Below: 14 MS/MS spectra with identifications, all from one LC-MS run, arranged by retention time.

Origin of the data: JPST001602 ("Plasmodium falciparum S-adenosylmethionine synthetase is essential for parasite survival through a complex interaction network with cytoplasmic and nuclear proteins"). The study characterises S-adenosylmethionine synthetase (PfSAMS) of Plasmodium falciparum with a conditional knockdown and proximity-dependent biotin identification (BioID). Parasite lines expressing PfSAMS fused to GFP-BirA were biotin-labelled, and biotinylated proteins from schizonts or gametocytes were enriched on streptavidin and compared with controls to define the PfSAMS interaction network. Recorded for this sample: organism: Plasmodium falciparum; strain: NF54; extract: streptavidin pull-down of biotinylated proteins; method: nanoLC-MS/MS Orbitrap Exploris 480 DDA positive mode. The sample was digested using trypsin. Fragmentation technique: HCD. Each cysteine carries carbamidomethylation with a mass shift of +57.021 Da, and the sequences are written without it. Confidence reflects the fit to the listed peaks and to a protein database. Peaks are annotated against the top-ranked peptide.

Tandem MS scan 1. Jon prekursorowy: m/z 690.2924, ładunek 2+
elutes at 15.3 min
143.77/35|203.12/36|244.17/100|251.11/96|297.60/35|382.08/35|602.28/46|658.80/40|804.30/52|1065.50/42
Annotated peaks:
| m/z | ion |
|---|---|
| 244.17 | y2 |
| 251.11 | b2 |
| 804.30 | b6 |
Top hit: [+42.0106]-AHCTEYM[+15.9949]NAPK 0.90
Formula: C57H86N16O20S2
Cleavages seen: 3 of 10
Measured neutral mass: 1378.570 Da

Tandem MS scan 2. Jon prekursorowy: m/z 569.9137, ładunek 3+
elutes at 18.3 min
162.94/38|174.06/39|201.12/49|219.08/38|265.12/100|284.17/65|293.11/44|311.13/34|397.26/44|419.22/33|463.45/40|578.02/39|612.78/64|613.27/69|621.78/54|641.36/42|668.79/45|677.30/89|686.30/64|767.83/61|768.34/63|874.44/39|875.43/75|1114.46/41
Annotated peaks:
| m/z | ion |
|---|---|
| 174.06 | b1 |
| 265.12 | YE-CO internal |
| 284.17 | y2 |
| 293.11 | YE internal |
| 397.26 | y3 |
| 612.78 | y10-H2O^2 |
| 613.27 | y10-NH3^2 |
| 621.78 | y10^2 |
| 677.30 | y11-H2O^2 |
| 686.30 | y11^2 |
| 767.83 | y12^2 |
| 768.34 | y12^2 isotope |
Top hit: [+42.0106]-MYEQDDEDKDIHK 0.90
Formula: C71H106N18O29S
Cleavages seen: 5 of 12
Measured neutral mass: 1706.719 Da

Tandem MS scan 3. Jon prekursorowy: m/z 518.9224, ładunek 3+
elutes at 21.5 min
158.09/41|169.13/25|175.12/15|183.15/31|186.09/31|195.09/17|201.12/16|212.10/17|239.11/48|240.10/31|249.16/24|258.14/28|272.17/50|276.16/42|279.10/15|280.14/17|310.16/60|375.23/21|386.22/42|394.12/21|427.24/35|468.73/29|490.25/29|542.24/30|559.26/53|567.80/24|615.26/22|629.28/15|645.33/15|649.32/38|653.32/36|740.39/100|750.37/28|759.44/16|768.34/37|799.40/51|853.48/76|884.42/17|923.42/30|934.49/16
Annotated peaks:
| m/z | ion |
|---|---|
| 240.10 | b2-H2O |
| 258.14 | y2-H2O |
| 276.16 | y2 |
| 280.14 | b4-H2O^2 |
| 375.23 | y3 |
| 394.12 | DYD internal |
| 490.25 | y4 |
| 559.26 | b4-H2O |
| 567.80 | y9^2 |
| 649.32 | y10^2 |
| 653.32 | y5 |
| 768.34 | y6 |
| 884.42 | b7-H2O |
Top hit: EQYRPIDYDVEK 0.99
Formula: C69H103N17O24
Cleavages seen: 7 of 11
Measured neutral mass: 1553.745 Da

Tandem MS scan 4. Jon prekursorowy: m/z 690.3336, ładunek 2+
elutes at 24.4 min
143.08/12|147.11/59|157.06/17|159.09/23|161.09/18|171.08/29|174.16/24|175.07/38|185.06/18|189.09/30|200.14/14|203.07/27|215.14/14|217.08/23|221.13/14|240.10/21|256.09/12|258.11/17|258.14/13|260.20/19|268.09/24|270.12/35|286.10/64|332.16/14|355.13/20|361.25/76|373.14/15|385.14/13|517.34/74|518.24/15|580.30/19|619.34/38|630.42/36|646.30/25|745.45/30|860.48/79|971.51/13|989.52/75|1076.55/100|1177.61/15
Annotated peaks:
| m/z | ion |
|---|---|
| 147.11 | y1 |
| 161.09 | ST-CO internal |
| 171.08 | ST-H2O internal |
| 175.07 | a2 |
| 185.06 | b2-H2O |
| 189.09 | ST internal |
| 203.07 | b2 |
| 215.14 | TI internal |
| 217.08 | SE internal |
| 258.14 | GVT internal |
| 260.20 | y2 |
| 286.10 | b3-H2O |
| 361.25 | y3 |
| 373.14 | b4-H2O |
| 517.34 | y5 |
| 580.30 | y11-H2O^2 |
| 630.42 | y6 |
| 745.45 | y7 |
| 860.48 | y8 |
| 971.51 | y9-H2O |
| 989.52 | y9 |
| 1076.55 | y10 |
| 1177.61 | y11 |
Top hit: DSTSEDDIGVTIK 0.99
Formula: C56H94N14O26
Cleavages seen: 10 of 12
Measured neutral mass: 1378.653 Da

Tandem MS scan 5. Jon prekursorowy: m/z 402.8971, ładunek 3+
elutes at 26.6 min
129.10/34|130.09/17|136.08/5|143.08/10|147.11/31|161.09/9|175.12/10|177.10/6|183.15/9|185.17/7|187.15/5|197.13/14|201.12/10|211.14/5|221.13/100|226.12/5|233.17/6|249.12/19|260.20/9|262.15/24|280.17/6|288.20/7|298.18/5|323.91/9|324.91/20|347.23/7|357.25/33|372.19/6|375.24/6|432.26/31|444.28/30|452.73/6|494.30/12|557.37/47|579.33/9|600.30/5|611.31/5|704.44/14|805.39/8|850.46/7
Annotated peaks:
| m/z | ion |
|---|---|
| 129.10 | y1-H2O |
| 130.09 | y1-NH3 |
| 147.11 | y1 |
| 201.12 | a2 |
| 260.20 | y2 |
| 347.23 | y3 |
| 494.30 | y4 |
| 600.30 | b5 |
| 850.46 | y7 |
Top hit: IDKNEIFSIK 0.99
Formula: C55H91N13O17
Cleavages seen: 6 of 9
Measured neutral mass: 1205.669 Da

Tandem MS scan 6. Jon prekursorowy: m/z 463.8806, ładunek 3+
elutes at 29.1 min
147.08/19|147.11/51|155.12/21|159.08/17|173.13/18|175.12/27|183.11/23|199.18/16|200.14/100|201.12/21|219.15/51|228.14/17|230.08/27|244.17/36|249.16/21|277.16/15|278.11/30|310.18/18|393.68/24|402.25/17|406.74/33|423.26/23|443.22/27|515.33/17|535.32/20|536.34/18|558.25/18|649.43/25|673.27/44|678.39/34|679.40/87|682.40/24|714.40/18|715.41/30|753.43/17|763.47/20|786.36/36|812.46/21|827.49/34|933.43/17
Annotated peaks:
| m/z | ion |
|---|---|
| 175.12 | y1 |
| 200.14 | a2 |
| 228.14 | b2 |
| 393.68 | y6^2 |
| 443.22 | y3 |
| 558.25 | y4 |
| 673.27 | y5 |
| 786.36 | y6 |
| 933.43 | y7 |
Top hit: NINDFLDDHMR 0.99
Formula: C58H88N18O20S
Cleavages seen: 7 of 10
Measured neutral mass: 1388.620 Da

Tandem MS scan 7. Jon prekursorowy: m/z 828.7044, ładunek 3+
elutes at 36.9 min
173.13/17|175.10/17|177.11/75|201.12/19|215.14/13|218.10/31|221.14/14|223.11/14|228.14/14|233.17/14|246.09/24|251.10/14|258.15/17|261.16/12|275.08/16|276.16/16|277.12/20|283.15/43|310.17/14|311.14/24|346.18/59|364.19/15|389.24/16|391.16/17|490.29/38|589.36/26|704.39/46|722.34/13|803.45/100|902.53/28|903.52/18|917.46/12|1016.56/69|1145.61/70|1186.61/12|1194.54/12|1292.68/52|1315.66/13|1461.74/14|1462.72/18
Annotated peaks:
| m/z | ion |
|---|---|
| 218.10 | a2 |
| 246.09 | b2 |
| 310.17 | y2 |
| 917.46 | y15^2 |
| 1186.61 | y9 |
| 1461.74 | y11 |
Top hit: NMNCMASDVFQDYVKEELYK 0.90
Formula: C107H162N26O36S3
Cleavages seen: 5 of 19
Measured neutral mass: 2483.091 Da

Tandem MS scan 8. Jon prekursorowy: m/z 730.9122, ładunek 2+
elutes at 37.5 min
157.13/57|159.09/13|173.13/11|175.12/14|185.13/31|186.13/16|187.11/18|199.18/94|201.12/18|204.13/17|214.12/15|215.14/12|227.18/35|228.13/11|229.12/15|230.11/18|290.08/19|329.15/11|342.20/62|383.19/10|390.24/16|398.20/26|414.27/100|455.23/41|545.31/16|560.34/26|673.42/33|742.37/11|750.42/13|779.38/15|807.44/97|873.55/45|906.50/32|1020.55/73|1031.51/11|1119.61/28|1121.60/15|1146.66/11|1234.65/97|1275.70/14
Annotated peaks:
| m/z | ion |
|---|---|
| 175.12 | y1 |
| 186.13 | VN-CO internal |
| 199.18 | a2 |
| 201.12 | ID-CO internal |
| 214.12 | VN internal |
| 227.18 | b2 |
| 229.12 | ID internal |
| 329.15 | DVN internal |
| 342.20 | b3 |
| 750.42 | y6 |
| 807.44 | y7 |
| 906.50 | y8 |
| 1020.55 | y9 |
| 1119.61 | y10 |
| 1234.65 | y11 |
Top hit: IIDVNVGYELLGR 0.99
Formula: C66H109N17O20
Cleavages seen: 7 of 12
Measured neutral mass: 1459.810 Da
Probable co-eluting peptide: AIECISIIGLSVGK (2+, m/z 730.42): b2 185.13, y2 204.13, y4 390.24, y6 560.34, y7 673.42, y11 1146.66, y12 1275.70

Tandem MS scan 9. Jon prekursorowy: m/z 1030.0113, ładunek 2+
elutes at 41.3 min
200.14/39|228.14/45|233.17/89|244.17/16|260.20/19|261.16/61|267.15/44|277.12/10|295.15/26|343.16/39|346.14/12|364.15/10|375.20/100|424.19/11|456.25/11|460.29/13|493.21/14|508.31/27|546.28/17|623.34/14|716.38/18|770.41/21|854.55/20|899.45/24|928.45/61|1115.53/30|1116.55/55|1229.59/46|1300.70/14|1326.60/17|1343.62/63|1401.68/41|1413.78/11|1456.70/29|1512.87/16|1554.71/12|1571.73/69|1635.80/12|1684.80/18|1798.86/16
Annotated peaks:
| m/z | ion |
|---|---|
| 200.14 | IN-CO internal |
| 228.14 | IN internal |
| 233.17 | a2 |
| 260.20 | y2 |
| 261.16 | b2 |
| 277.12 | EF internal |
| 343.16 | NID internal |
| 346.14 | FDT-H2O internal |
| 364.15 | FDT internal |
| 375.20 | b3 |
| 456.25 | INID internal |
| 508.31 | y4 |
| 623.34 | y5 |
| 770.41 | y6 |
| 899.45 | y7 |
| 1115.53 | y9 |
| 1326.60 | y11-NH3 |
| 1343.62 | y11 |
| 1456.70 | y12 |
| 1554.71 | y13-NH3 |
| 1571.73 | y13 |
| 1684.80 | y14 |
| 1798.86 | y15 |
Top hit: FINIDLNNSEEFDTFLK 0.99
Formula: C94H139N21O31
Cleavages seen: 11 of 16
Measured neutral mass: 2058.008 Da

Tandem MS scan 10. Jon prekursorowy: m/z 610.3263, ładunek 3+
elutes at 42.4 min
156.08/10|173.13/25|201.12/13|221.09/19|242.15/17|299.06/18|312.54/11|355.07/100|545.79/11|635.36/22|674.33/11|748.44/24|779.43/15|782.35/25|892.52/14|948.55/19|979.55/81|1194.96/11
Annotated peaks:
| m/z | ion |
|---|---|
| 635.36 | y5 |
| 748.44 | y6 |
| 782.35 | b6 |
| 948.55 | y8 |
Top hit: NDKYNFVTVLFNNLK 0.90
Formula: C85H129N21O24
Cleavages seen: 4 of 14
Measured neutral mass: 1827.957 Da

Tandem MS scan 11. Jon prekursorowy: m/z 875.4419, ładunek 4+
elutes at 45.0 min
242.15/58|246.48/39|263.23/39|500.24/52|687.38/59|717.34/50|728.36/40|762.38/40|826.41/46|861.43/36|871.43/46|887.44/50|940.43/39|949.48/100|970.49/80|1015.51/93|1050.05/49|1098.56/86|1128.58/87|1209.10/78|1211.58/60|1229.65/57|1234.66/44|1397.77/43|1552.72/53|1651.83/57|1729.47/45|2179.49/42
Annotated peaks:
| m/z | ion |
|---|---|
| 500.24 | b5 |
| 826.41 | y13^2 |
| 871.43 | b8 |
| 949.48 | y15^2 |
| 970.49 | b9 |
| 1128.58 | y19^2 |
| 1211.58 | y9 |
| 1552.72 | y12 |
| 1651.83 | y13 |
Top hit: ISANNLEEVLCGTSLFVVNNIEEEEEYKKK 0.90
Formula: C152H244N38O54S
Cleavages seen: 8 of 29
Measured neutral mass: 3497.738 Da

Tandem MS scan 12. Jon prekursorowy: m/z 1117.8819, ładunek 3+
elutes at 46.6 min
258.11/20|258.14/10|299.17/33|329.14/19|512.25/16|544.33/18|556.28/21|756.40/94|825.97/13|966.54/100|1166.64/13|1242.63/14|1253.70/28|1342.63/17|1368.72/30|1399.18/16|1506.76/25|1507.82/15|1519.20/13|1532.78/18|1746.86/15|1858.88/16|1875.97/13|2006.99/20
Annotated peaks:
| m/z | ion |
|---|---|
| 258.11 | QE internal |
| 299.17 | b3 |
| 329.14 | AQE internal |
| 544.33 | y4 |
| 556.28 | b5 |
| 756.40 | y6 |
| 966.54 | y8 |
| 1166.64 | y10 |
| 1253.70 | y11 |
| 1368.72 | y12 |
| 1746.86 | y15 |
Top hit: NLAQELSNSFLEMQNTYDSSLPIPDHFIK 0.90
Formula: C149H227N37O49S
Cleavages seen: 9 of 28
Measured neutral mass: 3350.624 Da

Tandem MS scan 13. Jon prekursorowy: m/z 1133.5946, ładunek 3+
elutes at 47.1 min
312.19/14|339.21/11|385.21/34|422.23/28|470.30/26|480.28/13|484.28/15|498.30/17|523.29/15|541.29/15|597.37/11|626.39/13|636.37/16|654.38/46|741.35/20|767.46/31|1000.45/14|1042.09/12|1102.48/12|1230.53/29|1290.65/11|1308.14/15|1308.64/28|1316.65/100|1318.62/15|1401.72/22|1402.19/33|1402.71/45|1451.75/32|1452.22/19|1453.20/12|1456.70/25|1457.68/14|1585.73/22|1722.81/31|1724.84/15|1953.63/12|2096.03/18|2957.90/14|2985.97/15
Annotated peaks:
| m/z | ion |
|---|---|
| 312.19 | b3 |
| 385.21 | PTSV internal |
| 422.23 | y4 |
| 470.30 | a5 |
| 480.28 | b5-H2O |
| 484.28 | PTSVV internal |
| 498.30 | b5 |
| 597.37 | b6 |
| 626.39 | a7 |
| 636.37 | b7-H2O |
| 654.38 | b7 |
| 741.35 | y7 |
| 767.46 | b8 |
| 1000.45 | y9 |
| 1230.53 | y11 |
| 1308.14 | y24-NH3^2 |
| 1308.64 | y24-NH3^2 isotope |
| 1316.65 | y24^2 |
| 1401.72 | y26^2 |
| 1456.70 | y13 |
| 1585.73 | y14 |
| 1722.81 | y15 |
Top hit: IPTSVVGIPLTGSNNLIHELIETCVGFDSSTK 0.90
Formula: C149H244N38O50S
Cleavages seen: 12 of 31
Measured neutral mass: 3397.762 Da

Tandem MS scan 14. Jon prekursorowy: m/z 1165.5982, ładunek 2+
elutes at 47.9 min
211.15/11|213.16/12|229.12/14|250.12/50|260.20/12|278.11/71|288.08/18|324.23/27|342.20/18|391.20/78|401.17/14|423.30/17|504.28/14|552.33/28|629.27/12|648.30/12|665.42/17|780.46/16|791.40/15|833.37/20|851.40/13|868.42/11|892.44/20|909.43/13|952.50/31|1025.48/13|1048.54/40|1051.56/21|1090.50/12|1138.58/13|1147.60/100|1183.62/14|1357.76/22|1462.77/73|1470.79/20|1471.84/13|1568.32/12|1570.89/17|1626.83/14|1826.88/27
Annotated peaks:
| m/z | ion |
|---|---|
| 250.12 | a2 |
| 260.20 | y2 |
| 278.11 | b2 |
| 391.20 | b3 |
| 504.28 | b4 |
| 851.40 | b7-NH3 |
| 868.42 | b7 |
| 1138.58 | y9 |
| 1462.77 | y12 |
| 1826.88 | y15 |
Top hit: NYIISNYPNLLNYMDEIIK 0.90
Formula: C107H164N24O32S
Cleavages seen: 6 of 18
Measured neutral mass: 2329.182 Da